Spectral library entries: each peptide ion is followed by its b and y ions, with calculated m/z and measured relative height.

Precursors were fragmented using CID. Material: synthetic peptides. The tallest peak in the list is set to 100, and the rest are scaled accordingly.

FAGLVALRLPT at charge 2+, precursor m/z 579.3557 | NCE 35
217.118:36[y2] 219.113:7[b2] 276.134:11[b3] 330.202:20[y3] 389.218:23[b4] 414.758:5[b8^2+] 441.792:4[y8^2+] 470.303:10[y9^2+]
471.300:5[b9^2+] 486.303:34[y4] 488.287:49[b5] 505.821:16[y10^2+] 519.827:22[b10^2+] 559.324:28[b6] 599.388:35[y5] 670.425:90[y6]
672.408:25[b7] 769.493:67[y7] 828.509:41[b8] 882.577:3[y8] 939.599:13[y9] 941.593:100[b9] 1010.636:3[y10]

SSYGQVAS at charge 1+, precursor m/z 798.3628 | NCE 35
395.156:2[b4] 404.214:1[y4] 461.235:4[y5] 523.215:20[b5] 622.283:100[b6] 624.299:21[y6] 693.320:81[b7]

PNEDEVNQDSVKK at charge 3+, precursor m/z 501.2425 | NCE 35
147.113:2[y1] 212.103:12[b2] 231.158:7[y4^2+] 275.208:4[y2] 288.671:1[y5^2+] 341.146:12[b3] 352.701:5[y6^2+] 374.276:3[y3]
409.722:30[y7^2+] 456.173:18[b4] 459.256:21[y8^2+] 461.308:18[y4] 523.777:19[y9^2+] 576.335:31[y5] 581.291:23[y10^2+] 585.215:55[b5]
645.812:63[y11^2+] 678.307:3[b12^2+] 684.284:23[b6] 702.834:100[y12^2+] 704.394:19[y6] 798.326:5[b7] 818.437:21[y7] 917.505:2[y8]
1041.412:3[b9] 1227.512:2[b11]

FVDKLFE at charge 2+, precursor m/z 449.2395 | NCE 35
148.060:7[y1] 247.144:26[b2] 295.129:7[y2] 362.171:6[b3] 375.713:2[b6^2+] 408.213:1[y3] 490.266:2[b4] 536.308:2[y4]
603.350:6[b5] 651.335:100[y5] 750.403:25[y6]

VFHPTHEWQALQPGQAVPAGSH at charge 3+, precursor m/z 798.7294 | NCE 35
234.614:3[y5^2+] 384.203:3[b3] 460.733:22[y10^2+] 468.220:24[y5] 524.762:4[y11^2+] 567.289:5[y6] 581.775:5[b9^2+] 582.303:4[b5]
616.823:2[y13^2+] 617.294:16[b10^2+] 638.326:7[y7] 673.836:40[b11^2+] 680.852:3[y14^2+] 737.865:100[b12^2+] 766.384:14[y8] 786.391:7[b13^2+]
814.902:3[b14^2+] 823.406:6[y9] 848.405:2[b7] 878.931:8[b15^2+] 914.450:10[b16^2+] 920.458:86[y10] 963.984:45[b17^2+] 1005.993:2[y19^2+]
1012.510:3[b18^2+] 1034.484:2[b8] 1048.029:2[b19^2+] 1048.517:7[y11] 1074.522:1[y20^2+] 1120.056:4[b21^2+] 1161.601:2[y12] 1162.543:3[b9]
1233.580:1[b10] 1346.664:5[b11] 1474.723:14[b12]

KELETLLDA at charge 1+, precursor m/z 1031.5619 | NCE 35
371.229:4[b3] 500.271:6[b4] 601.319:6[b5] 661.340:1[y6] 714.403:37[b6] 774.424:2[y7] 827.487:83[b7] 903.467:1[y8]
942.514:100[b8]

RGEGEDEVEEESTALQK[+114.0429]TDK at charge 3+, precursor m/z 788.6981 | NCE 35
262.140:6[y2] 343.172:3[b3] 363.187:23[y3] 367.196:1[y5^2+] 387.157:2[b7^2+] 400.194:2[b4] 423.738:5[y6^2+] 436.691:6[b8^2+]
459.256:10[y7^2+] 501.212:19[b9^2+] 509.780:8[y8^2+] 529.237:7[b5] 553.296:15[y9^2+] 565.733:17[b10^2+] 605.325:63[y4] 617.817:6[y10^2+]
630.255:65[b11^2+] 644.263:16[b6] 673.771:24[b12^2+] 682.339:12[y11^2+] 724.295:8[b13^2+] 733.384:74[y5] 746.860:8[y12^2+] 759.813:17[b14^2+]
773.306:37[b7] 816.355:14[b15^2+] 846.468:100[y6] 860.915:4[y14^2+] 872.374:65[b8] 880.384:3[b16^2+] 917.505:59[y7] 918.429:26[y15^2+]
1001.417:68[b9] 1018.553:34[y8] 1104.493:2[y19^2+] 1105.585:33[y9] 1109.491:53[b19^2+] 1130.460:31[b10] 1234.627:10[y10] 1259.502:22[b11]
1346.534:8[b12] 1363.670:4[y11] 1447.582:4[b13] 1518.619:10[b14] 1631.703:5[b15] 1759.762:2[b16]

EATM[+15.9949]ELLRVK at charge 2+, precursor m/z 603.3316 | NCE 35
246.181:17[y2] 402.282:83[y3] 452.768:33[y7^2+] 480.745:50[b8^2+] 503.292:83[y8^2+] 515.366:100[y4] 530.279:17[b9^2+] 538.810:83[y9^2+]
628.450:50[y5] 757.493:50[y6] 804.381:17[b7] 904.528:33[y7] 960.482:50[b8] 1059.550:83[b9]

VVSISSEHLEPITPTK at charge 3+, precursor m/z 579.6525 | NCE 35
199.144:4[b2] 541.280:3[b10^2+] 559.345:3[y5] 573.324:7[b6] 626.333:7[y11^2+] 656.398:2[y6] 669.849:14[y12^2+] 726.391:6[y13^2+]
769.907:100[y14^2+] 785.440:2[y7] 819.441:4[y15^2+]